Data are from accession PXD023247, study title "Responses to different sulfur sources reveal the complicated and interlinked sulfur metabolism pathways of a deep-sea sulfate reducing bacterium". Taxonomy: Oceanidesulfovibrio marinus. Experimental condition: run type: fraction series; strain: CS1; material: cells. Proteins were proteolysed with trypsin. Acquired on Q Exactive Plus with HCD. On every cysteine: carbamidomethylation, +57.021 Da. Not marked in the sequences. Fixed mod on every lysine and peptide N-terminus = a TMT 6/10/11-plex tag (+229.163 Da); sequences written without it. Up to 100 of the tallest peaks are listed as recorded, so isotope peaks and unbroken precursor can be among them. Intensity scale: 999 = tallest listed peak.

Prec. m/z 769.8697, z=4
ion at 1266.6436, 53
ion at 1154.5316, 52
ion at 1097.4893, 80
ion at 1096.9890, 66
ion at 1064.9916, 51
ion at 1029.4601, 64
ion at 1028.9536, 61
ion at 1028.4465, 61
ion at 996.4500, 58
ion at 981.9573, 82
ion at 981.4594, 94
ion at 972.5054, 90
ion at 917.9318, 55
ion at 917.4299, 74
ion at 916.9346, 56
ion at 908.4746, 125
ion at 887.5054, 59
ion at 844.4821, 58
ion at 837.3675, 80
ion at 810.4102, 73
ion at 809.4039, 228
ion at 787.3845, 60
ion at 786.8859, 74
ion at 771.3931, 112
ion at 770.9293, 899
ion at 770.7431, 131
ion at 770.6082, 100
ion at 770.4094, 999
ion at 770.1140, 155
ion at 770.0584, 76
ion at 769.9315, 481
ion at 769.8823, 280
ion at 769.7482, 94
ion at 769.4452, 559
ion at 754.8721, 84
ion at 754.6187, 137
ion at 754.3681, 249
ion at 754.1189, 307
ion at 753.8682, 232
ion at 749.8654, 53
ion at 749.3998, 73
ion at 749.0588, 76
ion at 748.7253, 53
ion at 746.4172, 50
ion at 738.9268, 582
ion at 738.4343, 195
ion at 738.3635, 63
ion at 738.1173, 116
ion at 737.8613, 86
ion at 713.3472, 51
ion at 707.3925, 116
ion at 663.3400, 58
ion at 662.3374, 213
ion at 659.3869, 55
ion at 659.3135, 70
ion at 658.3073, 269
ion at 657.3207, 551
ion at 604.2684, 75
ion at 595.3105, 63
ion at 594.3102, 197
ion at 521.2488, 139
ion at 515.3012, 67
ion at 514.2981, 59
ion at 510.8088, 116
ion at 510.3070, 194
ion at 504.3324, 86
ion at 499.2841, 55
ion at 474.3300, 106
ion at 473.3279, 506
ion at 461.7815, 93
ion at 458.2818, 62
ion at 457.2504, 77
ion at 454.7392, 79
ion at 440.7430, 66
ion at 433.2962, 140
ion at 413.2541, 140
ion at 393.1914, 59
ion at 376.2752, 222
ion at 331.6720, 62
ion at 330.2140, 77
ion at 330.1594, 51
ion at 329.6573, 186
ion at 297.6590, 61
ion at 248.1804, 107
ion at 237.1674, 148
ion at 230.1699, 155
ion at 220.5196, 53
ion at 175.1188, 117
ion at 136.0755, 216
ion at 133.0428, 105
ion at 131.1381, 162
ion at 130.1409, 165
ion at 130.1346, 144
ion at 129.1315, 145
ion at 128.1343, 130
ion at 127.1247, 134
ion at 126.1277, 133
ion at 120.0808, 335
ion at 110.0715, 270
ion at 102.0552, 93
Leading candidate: LDGM[Oxidation]FVLGTSHADNEECALIHQAM[Oxidation]R [99%]
Formula: C126[13C]4H207N36[15N]O43S3; Mass error: +2.7 ppm; Matched intensity: 39%; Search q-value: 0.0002; Observed mass: 3075.450 Da; Residues whose order the peaks leave open: L1-D2, G8-S10, A12-E15, C17-A18, A23-M24
Labelled peaks: 175.12 y1, 393.19 y3, 521.25 y4, 658.31 y5, 329.66 y5++, 837.37 y14++, 604.27 y15+++, 1028.45 y18++, 458.28 b2, 515.30 b3, 662.34 b4, 809.40 b5, 908.47 b6, 916.93 b15++, 981.46 b16++, 1096.99 b18++, 457.25 y4-CH4SO, 594.31 y5-CH4SO, 297.66 y5-CH4SO++, 707.39 y6-CH4SO, 754.37 y6-NH3, 996.45 y18-CH4SO++, 753.87 precursor-CH4SO++++, 102.06 imm E, 110.07 imm H, 120.08 imm F, 133.04 imm C(cam), 230.17 tag ion, 126.13 tag reporter, 127.12 tag reporter, 128.13 tag reporter, 129.13 tag reporter, 130.13 tag reporter, 130.14 tag reporter, 131.14 tag reporter, 330.16 y5++ M+1, 595.31 y5-CH4SO M+1, 659.31 y5 M+1, 663.34 b4 M+1, 754.12 precursor-CH4SO++++ M+1, 810.41 b5 M+1, 917.43 b15++ M+1, 917.93 b15++ M+2, 981.96 b16++ M+1, 1028.95 y18++ M+1, 1029.46 y18++ M+2, 1097.49 b18++ M+1